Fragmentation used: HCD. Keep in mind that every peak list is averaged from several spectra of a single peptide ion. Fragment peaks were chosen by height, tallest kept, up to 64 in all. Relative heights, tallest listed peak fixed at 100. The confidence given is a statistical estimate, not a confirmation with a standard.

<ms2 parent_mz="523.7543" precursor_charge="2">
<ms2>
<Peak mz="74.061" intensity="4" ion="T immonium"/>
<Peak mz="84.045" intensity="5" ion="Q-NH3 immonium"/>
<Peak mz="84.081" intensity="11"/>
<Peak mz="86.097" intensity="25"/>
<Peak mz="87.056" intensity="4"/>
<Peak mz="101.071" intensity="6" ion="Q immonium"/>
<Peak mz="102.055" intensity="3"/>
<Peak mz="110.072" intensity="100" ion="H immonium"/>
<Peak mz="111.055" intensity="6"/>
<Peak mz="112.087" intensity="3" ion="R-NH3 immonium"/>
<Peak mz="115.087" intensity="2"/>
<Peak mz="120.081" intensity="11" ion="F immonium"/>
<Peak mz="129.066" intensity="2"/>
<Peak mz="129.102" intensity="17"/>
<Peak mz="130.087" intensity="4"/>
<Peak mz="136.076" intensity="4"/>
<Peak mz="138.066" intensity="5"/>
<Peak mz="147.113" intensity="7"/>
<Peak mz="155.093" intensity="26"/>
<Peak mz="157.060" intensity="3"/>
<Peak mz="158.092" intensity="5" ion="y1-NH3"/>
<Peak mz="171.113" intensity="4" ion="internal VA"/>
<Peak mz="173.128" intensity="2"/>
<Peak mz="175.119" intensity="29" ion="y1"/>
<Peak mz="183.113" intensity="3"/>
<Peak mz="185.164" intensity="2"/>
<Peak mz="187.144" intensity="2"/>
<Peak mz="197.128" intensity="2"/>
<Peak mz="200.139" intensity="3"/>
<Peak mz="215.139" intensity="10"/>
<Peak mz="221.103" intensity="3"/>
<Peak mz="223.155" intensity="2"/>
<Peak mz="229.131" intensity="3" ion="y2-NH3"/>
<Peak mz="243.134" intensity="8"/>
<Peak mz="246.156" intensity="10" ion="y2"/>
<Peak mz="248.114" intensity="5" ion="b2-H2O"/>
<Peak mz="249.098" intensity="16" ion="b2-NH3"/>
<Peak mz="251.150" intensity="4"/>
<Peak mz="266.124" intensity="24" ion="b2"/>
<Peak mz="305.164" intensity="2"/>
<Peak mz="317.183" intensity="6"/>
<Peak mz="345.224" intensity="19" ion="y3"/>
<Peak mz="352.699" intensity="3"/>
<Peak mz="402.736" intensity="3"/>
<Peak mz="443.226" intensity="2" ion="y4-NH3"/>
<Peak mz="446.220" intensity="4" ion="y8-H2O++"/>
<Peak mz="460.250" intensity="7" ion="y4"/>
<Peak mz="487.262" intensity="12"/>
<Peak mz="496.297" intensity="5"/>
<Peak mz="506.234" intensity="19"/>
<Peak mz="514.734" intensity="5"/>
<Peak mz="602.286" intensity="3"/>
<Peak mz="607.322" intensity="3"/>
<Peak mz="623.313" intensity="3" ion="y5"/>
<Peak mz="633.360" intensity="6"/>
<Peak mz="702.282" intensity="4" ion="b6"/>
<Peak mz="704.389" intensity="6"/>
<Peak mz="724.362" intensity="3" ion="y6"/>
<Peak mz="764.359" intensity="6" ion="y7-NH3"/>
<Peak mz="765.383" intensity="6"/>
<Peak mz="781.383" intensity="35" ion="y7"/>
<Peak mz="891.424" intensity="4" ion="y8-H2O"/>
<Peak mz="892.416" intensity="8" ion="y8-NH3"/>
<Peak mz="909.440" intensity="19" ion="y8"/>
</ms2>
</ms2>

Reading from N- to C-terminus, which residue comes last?
Residue: arginine (R).

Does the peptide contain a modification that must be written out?
Yes. The peptide carries the following: oxidation on F5.

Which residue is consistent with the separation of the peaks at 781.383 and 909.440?
The distance between the peaks is 128.057, which fits the residue mass of glutamine (Q), 128.059.

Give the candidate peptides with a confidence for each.
HQGTF(ox)DVAR (0.99)

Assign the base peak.
The peak at m/z 110.072 is the ion H immonium, which here means the immonium ion of histidine.

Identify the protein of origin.
Periplasmic oligopeptide-binding protein OppA (oppA, P23843), residues 431 to 439.

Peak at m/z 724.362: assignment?
m/z 724.362 is assigned as y6, that is, the last 6 residues (TFDVAR), charge 1+.